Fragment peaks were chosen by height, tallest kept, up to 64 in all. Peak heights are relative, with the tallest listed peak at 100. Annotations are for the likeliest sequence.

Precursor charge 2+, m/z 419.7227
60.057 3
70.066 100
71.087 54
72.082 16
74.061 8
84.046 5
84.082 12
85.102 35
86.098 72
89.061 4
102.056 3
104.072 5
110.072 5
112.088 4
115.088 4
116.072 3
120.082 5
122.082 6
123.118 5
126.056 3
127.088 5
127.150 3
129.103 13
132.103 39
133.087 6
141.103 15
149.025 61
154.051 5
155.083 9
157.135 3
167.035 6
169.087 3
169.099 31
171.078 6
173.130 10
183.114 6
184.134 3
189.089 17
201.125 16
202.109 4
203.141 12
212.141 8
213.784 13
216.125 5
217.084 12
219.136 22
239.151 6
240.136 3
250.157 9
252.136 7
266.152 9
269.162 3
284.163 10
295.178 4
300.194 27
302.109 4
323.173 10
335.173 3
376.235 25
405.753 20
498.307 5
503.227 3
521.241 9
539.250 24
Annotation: {"132.103": "y1 +L", "203.141": "y2 +A", "300.194": "y3 +P", "217.084": "b2 +SE", "539.250": "b6", "521.241": "b6-18", "189.089": "a2", "240.136": "int(APA)", "252.136": "int(GPP)", "266.152": "int(PPA)", "323.173": "int(GPPA)", "70.066": "immonium P", "84.046": "immonium E-18", "86.098": "immonium L/I", "102.056": "immonium E"}
Sequence: SEGPPAPAL
Confidence in the match: very high
Other contenders: none close
Chemical formula: C37H59N9O13 | Mass error: +9.1 ppm | Backbone bonds with an ion: 4 of 8 | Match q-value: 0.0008 | From protein: Unconventional myosin-IXb (MYO9B, Q13459) | Protein positions: 2018-2026 | Species: Homo sapiens | Neutral mass: 837.431 Da

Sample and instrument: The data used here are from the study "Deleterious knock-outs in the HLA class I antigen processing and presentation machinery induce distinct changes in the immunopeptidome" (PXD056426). Taxonomy: Homo sapiens. Conditions of this sample: strain: HAP1; material: cultured cells; extract: HLA class I immunopeptides (W6/32 immunoprecipitation). No protease was used to prepare these peptides. Fragment spectra were generated by HCD and measured on Q Exactive HF.